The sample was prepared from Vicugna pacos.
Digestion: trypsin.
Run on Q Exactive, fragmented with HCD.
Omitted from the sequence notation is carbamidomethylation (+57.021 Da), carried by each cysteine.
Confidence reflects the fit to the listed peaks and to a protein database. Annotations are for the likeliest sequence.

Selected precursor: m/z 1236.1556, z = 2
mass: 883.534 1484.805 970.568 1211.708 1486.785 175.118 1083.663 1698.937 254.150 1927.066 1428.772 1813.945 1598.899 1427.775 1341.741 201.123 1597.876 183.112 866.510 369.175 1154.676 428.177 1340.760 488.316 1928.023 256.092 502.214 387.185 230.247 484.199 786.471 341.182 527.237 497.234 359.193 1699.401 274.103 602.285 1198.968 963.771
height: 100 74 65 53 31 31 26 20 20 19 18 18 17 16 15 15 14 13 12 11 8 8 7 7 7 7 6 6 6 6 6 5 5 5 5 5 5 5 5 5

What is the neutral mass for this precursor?
The neutral mass is 2470.297 Da, from (m/z − 1.00728) × 2.

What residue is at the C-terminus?
Arginine, written R.

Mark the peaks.
175.118 [y1+ +R] | 488.316 [y4+ +SLL] | 786.471 [y8+] | 883.534 [y9+ +P] | 970.568 [y10+ +S] | 1083.663 [y11+ +L] | 1154.676 [y12+ +A] | 1211.708 [y13+ +G] | 1340.760 [y14+ +E] | 1427.775 [y15+ +S] | 1484.805 [y16+ +G] | 1597.876 [y17+ +L] | 1698.937 [y18+ +T] | 1813.945 [y19+ +D] | 1927.066 [y20+ +L] | 201.123 [b2+ +VT] | 359.193 [b4+ +AS] | 866.510 [y9-NH3+] | 183.112 [b2-H2O+] | 254.150 [b3-H2O+] | 341.182 [b4-H2O+] | 527.237 [b6-H2O+] | 256.092 [int ASD-H2O] | 274.103 [int ASD] | 387.185 [int SDAL] | 1428.772 [y15+ isotope]

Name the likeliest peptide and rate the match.
1) VTASDALDTLGSEGALSPGGLASLLR (confidence 99%)

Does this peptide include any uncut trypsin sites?
No missed sites.